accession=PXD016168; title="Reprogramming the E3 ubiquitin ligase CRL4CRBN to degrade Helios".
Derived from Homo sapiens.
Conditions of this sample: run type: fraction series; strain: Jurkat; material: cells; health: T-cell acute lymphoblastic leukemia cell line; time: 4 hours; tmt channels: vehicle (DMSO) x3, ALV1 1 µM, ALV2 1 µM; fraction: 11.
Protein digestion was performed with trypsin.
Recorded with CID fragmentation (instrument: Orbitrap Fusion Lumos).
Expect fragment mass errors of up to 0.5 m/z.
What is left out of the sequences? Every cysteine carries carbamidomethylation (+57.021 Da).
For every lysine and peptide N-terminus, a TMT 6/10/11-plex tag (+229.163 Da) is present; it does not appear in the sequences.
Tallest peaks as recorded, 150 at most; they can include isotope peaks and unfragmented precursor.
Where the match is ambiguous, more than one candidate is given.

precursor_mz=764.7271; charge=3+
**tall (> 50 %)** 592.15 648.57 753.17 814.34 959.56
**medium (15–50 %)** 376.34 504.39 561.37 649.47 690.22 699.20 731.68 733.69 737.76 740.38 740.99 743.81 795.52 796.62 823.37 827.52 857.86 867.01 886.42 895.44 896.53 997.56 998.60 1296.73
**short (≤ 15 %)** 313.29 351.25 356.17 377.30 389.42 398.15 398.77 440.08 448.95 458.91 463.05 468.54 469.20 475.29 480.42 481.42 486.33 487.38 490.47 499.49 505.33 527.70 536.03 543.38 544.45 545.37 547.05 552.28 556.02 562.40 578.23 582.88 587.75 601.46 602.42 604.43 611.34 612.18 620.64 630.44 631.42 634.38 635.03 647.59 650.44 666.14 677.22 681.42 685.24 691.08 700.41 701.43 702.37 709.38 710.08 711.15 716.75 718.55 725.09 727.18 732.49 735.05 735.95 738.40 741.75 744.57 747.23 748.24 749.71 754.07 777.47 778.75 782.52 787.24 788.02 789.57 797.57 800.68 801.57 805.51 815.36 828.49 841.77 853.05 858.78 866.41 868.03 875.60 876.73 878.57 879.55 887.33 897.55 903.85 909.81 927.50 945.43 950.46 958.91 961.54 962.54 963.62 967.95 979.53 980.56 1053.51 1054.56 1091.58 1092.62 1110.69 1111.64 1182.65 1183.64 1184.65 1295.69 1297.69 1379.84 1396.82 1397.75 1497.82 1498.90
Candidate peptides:
1) HIMSEPEEITTM(ox)SGQK | very strong, 99%
PTMs: oxidation on M12
Molecular formula: C91[13C]8H164N22[15N]2O33S2
Theoretical neutral mass: 2291.1543 Da
Error: +2.2 ppm
Matched intensity: 42%
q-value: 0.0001
Observed mass: 2291.159 Da
Assignments: 376.34 (y1), 504.39 (y2), 561.37 (y3), 795.52 (y5), 896.53 (y6), 448.95 (y6++), 997.56 (y7), 499.49 (y7++), 1110.69 (y8), 556.02 (y8++), 733.69 (y11++), 827.52 (b5), 1053.51 (b7), 1182.65 (b8), 592.15 (b8++), 1295.69 (b9), 1396.82 (b10), 699.20 (b10++), 823.37 (b12++), 866.41 (b13++), 958.91 (b15++), 487.38 (y2-NH3), 630.44 (y4-H2O), 631.42 (y4-NH3), 777.47 (y5-H2O), 878.57 (y6-H2O), 979.53 (y7-H2O), 980.56 (y7-NH3), 740.38 (b11-H2O++), 648.57 (b9++ or y4), 377.30 (y1 isotope), 505.33 (y2 isotope), 562.40 (y3 isotope), 828.49 (b5 isotope), 897.55 (y6 isotope)